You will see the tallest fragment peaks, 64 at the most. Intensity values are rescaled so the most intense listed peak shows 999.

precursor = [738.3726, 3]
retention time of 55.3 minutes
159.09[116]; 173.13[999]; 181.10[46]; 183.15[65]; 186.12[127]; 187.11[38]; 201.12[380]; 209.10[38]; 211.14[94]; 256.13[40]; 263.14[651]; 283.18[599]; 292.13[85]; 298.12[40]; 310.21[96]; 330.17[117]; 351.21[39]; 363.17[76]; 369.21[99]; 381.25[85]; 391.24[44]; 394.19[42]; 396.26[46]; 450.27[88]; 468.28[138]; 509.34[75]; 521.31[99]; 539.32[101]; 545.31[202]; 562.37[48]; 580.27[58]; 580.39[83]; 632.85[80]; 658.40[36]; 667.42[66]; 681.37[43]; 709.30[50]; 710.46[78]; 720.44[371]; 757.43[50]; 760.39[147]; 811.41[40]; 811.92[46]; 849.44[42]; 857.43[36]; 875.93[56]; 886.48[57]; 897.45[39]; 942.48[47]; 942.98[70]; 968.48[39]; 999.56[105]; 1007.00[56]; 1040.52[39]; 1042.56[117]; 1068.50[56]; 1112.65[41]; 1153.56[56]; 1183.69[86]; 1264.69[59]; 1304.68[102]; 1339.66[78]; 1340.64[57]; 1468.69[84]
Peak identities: 263.14 [y2], 391.24 [y3], 545.31 [y5], 658.40 [y6], 1304.68 [y11], 849.44 [y15²⁺], 942.48 [y16²⁺], 1007.00 [y17²⁺], 201.12 [b2], 330.17 [b3], 173.13 [a2], 283.18 [PGK internal], 394.19 [NAAH internal], 396.26 [LPGK internal], 760.39 [PYKEEL internal], 159.09 [imm(W)], 942.98 [y16²⁺ isotope]
Rank 1: SLEWNAAHPYKEELPGKPF [fairly confident]
PTMs: none
Theoretical neutral mass: 2212.0953 Da
Share of listed intensity explained: 51%
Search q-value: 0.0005
Taxon: Hermetia illucens
Observed mass: 2212.096 Da
Residues the ladder does not order: S1-L2, N5-H8, P9-E13, P15-G16, P18-F19

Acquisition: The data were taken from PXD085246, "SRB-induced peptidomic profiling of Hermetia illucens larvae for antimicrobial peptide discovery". This one is from Hermetia illucens. The study looks for antimicrobial peptides that black soldier fly larvae make when challenged with the sulfate-reducing bacterium Desulfovibrio vulgaris. Fifth-instar larvae injected with D. vulgaris were compared with untreated control larvae by peptidomics, and upregulated peptides were screened as antimicrobial candidates. Sample details: material: whole larvae; time: fifth-instar larvae, 24 h after challenge; treatment: untreated control; extract: 8 M urea lysate, ultrafiltration filtrate (peptides). The experiment did not involve protease digestion of the sample. Mass spectrometer: Q Exactive HF-X. Fragmentation method: HCD.